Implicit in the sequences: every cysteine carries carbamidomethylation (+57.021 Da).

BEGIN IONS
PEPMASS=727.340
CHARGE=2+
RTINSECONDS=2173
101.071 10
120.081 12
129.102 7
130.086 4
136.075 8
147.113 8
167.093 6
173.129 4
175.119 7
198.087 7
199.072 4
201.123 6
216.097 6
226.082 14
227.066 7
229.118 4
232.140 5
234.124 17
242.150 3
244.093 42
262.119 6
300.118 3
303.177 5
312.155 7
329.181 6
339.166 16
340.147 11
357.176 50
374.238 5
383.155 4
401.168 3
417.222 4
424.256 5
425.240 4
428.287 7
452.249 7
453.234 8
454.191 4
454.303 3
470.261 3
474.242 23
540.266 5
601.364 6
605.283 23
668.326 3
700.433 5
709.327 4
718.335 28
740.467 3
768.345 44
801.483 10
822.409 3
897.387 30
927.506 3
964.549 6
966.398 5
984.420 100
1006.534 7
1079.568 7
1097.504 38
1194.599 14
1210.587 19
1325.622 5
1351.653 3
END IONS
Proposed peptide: QDLLSEYMGNAGR
Conf.: very high, 99%
Mods: none; Cleavages seen: 12 of 12; From protein: Catenin alpha-1 (CTNNA1, P35221); Organism: Homo sapiens; Precursor neutral mass: 1452.665 Da
Marked peaks: 101.071: a1; 136.075: imm Y; 173.129: int LS-CO; 175.119: y1; 201.123: int LS; 216.097: a2; 226.082: b2-H2O; 227.066: b2-NH3; 229.118: int DL; 232.140: y2; 244.093: b2; 303.177: y3; 329.181: a3; 339.166: b3-H2O; 340.147: b3-NH3; 357.176: b3; 417.222: y4; 452.249: b4-H2O; 453.234: b4-NH3; 470.261: b4; 474.242: y5; 540.266: b5-NH3; 605.283: y6; 668.326: b6-H2O; 718.335: precursor-H2O²⁺; 768.345: y7; 897.387: y8; 984.420: y9; 1097.504: y10; 1210.587: y11; 1325.622: y12

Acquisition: Sample origin: Homo sapiens. Conditions of this sample: run type: fraction series; strain: Hep3B; material: cells; health: hepatocellular carcinoma; method: Q Exactive, data-dependent LC-MS/MS; fraction: fraction 6. Fragmentation type: HCD.